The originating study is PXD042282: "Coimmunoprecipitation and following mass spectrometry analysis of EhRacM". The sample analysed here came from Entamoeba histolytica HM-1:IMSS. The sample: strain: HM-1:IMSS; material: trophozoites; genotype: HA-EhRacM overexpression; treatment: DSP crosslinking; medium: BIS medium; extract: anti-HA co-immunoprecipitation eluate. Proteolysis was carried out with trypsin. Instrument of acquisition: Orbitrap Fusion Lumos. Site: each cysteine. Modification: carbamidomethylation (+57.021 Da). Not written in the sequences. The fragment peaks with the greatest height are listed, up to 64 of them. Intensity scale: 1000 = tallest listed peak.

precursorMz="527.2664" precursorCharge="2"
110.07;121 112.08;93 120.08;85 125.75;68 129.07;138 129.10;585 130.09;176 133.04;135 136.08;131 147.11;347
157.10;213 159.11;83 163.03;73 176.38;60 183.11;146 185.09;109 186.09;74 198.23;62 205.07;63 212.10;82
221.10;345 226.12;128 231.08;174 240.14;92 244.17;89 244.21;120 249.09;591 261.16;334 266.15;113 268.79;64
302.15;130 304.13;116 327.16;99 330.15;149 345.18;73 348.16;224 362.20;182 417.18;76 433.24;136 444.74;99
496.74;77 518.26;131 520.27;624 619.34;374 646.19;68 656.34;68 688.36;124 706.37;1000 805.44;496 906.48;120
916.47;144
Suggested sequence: M[+15.9949]TVSVSATNK [very high, 99%]
Monoisotopic mass: 1052.5172 Da
Cleavages seen: 8 of 9
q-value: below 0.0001
Protein's organism: Entamoeba histolytica
Precursor neutral mass: 1052.518 Da
Order taken from the database: M1-T2
Ion assignments:
110.07;121[?] 112.08;93[?] 120.08;85[?] 125.75;68[?] 129.07;138[?] 129.10;585[y1-H2O] 130.09;176[y1-NH3] 133.04;135[?] 136.08;131[?] 147.11;347[y1]
157.10;213[?] 159.11;83[?] 163.03;73[?] 176.38;60[?] 183.11;146[?] 185.09;109[b2-CH4SO] 186.09;74[?] 198.23;62[?] 205.07;63[?] 212.10;82[?]
221.10;345[a2] 226.12;128[?] 231.08;174[b2-H2O] 240.14;92[?] 244.17;89[?] 244.21;120[?] 249.09;591[b2] 261.16;334[y2] 266.15;113[?] 268.79;64[?]
302.15;130[?] 304.13;116[?] 327.16;99[?] 330.15;149[b3-H2O] 345.18;73[y3-NH3] 348.16;224[b3] 362.20;182[y3] 417.18;76[b4-H2O] 433.24;136[y4] 444.74;99[y9-H2O²⁺]
496.74;77[?] 518.26;131[precursor-H2O²⁺] 520.27;624[y5] 619.34;374[y6] 646.19;68[?] 656.34;68[?] 688.36;124[y7-H2O] 706.37;1000[y7] 805.44;496[y8] 906.48;120[?]
916.47;144[?]